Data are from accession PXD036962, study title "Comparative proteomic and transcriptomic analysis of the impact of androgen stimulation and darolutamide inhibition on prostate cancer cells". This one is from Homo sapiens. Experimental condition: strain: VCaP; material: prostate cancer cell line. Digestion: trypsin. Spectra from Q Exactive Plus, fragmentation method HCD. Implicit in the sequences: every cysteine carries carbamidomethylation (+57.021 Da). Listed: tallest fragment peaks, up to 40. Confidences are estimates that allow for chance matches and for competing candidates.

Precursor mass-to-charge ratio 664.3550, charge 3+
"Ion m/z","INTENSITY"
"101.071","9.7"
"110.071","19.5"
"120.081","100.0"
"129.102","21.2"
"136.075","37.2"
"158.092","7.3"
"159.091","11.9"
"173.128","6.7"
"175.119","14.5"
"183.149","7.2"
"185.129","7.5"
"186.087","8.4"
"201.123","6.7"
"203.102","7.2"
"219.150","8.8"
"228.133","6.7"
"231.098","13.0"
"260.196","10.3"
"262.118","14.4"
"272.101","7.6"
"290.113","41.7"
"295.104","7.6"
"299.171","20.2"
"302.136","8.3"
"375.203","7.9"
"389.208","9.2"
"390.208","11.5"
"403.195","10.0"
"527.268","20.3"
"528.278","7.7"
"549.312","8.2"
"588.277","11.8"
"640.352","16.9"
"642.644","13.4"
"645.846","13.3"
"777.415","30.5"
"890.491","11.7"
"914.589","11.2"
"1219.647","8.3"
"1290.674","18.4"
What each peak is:
- 101.071: Imm-Q
- 110.071: Imm-H
- 120.081: Imm-F
- 158.092: y1-NH3
- 175.119: y1
- 185.129: internal AI
- 186.087: internal NA
- 228.133: internal LN
- 262.118: a2
- 272.101: b2-H2O
- 290.113: b2
- 299.171: internal LNA
- 375.203: a3
- 389.208: y6++
- 390.208: y3
- 403.195: b3
- 527.268: y4
- 588.277: b5
- 640.352: y5
- 645.846: y11++
- 777.415: y6
- 890.491: y7
- 1219.647: y10
- 1290.674: y11
Rank 1: [Formyl]-NFLNAIATDIIHLHSQR
Confidence in the match: 0.85
Close rivals: -
Mods: formylation on the N-terminus
Molecular formula: C88H139N27O26
Calculated mass: 1990.0385 Da
Matched intensity: 70%
From protein: ATP-binding cassette sub-family F member 3 (ABCF3, Q9NUQ8)
Position in protein: 385-401
Species: Homo sapiens
Observed mass: 1990.043 Da